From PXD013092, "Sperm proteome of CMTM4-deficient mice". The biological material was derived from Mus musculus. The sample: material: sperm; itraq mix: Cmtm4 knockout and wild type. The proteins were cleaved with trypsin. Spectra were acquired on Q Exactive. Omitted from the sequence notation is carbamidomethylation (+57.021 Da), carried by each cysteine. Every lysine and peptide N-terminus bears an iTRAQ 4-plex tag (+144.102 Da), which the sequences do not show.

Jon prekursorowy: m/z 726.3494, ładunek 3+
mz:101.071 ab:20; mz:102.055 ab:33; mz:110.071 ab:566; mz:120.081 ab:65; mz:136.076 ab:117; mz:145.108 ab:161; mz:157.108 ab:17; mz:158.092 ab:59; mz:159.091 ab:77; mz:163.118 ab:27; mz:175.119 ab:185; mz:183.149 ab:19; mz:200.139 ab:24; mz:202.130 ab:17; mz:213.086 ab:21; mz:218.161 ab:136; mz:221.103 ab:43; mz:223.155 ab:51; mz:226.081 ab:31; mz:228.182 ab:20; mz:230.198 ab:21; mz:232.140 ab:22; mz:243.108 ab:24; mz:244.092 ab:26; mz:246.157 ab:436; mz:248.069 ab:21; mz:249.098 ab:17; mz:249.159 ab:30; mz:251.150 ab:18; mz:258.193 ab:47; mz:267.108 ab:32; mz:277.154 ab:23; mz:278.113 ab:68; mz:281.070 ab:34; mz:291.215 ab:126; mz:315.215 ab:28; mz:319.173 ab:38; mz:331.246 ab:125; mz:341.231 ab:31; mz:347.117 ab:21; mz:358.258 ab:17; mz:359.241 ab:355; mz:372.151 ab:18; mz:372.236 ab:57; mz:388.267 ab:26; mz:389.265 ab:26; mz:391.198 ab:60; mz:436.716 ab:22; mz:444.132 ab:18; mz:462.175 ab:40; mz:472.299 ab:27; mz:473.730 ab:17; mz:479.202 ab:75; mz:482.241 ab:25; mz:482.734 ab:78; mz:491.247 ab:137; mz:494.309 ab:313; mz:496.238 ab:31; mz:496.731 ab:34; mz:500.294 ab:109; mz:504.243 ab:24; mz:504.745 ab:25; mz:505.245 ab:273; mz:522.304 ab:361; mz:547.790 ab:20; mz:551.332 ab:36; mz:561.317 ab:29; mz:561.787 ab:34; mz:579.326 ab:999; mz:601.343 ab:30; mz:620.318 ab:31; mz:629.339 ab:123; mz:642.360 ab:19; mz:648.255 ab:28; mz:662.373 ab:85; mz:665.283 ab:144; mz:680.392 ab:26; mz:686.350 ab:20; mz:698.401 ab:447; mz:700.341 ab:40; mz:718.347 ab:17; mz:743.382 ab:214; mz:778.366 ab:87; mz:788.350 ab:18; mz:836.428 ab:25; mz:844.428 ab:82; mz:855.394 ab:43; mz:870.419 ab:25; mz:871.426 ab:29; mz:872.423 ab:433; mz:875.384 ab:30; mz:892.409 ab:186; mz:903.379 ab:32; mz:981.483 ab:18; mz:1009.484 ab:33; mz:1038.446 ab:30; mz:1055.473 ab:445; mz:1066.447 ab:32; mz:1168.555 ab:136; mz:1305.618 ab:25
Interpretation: LNQENEHIYNLWCSGR
Confidence in the match: very strong
PTMs: only the fixed ones; Molecular formula: C91[13C]3H141N28[15N]O29S; Precursor error: +1.0 ppm; Share of listed intensity explained: 51%; Cleavages seen: 15 of 15; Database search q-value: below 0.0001; Protein: PAT complex subunit CCDC47 (Ccdc47, Q9D024); Residues: 197-212
What each peak is:
| m/z | ion |
|---|---|
| 175.119 | y1 |
| 232.140 | y2 |
| 319.173 | y3 |
| 479.202 | y4 |
| 665.283 | y5 |
| 778.366 | y6 |
| 892.409 | y7 |
| 1055.473 | y8 |
| 1168.555 | y9 |
| 1305.618 | y10 |
| 258.193 | b1 |
| 372.236 | b2 |
| 500.294 | b3 |
| 629.339 | b4 |
| 743.382 | b5 |
| 872.423 | b6 |
| 1009.484 | b7 |
| 505.245 | b7 2+ |
| 561.787 | b8 2+ |
| 700.341 | b10 2+ |
| 157.108 | y1-H2O |
| 158.092 | y1-NH3 |
| 462.175 | y4-NH3 |
| 648.255 | y5-NH3 |
| 875.384 | y7-NH3 |
| 1038.446 | y8-NH3 |
| 855.394 | b6-NH3 |
| 496.238 | b7-H2O 2+ |
| 496.731 | b7-NH3 2+ |
| 230.198 | a1 |
| 472.299 | a3 |
| 601.343 | a4 |
| 844.428 | a6 |
| 981.483 | a7 |
| 223.155 | internal-HI-CO |
| 226.081 | internal-EN-H2O |
| 243.108 | internal-NQ |
| 244.092 | internal-EN |
| 248.069 | internal-CS |
| 249.098 | internal-EH-H2O |
| 249.159 | internal-IY-CO |
| 251.150 | internal-HI |
| 267.108 | internal-EH |
| 277.154 | internal-IY |
| 278.113 | internal-YN |
| 347.117 | internal-WC |
| 372.151 | internal-NQE |
| 391.198 | internal-IYN |
| 101.071 | Imm-Q |
| 102.055 | Imm-E |
| 110.071 | Imm-H |
| 136.076 | Imm-Y |
| 159.091 | Imm-W |
| 145.108 | intact tag |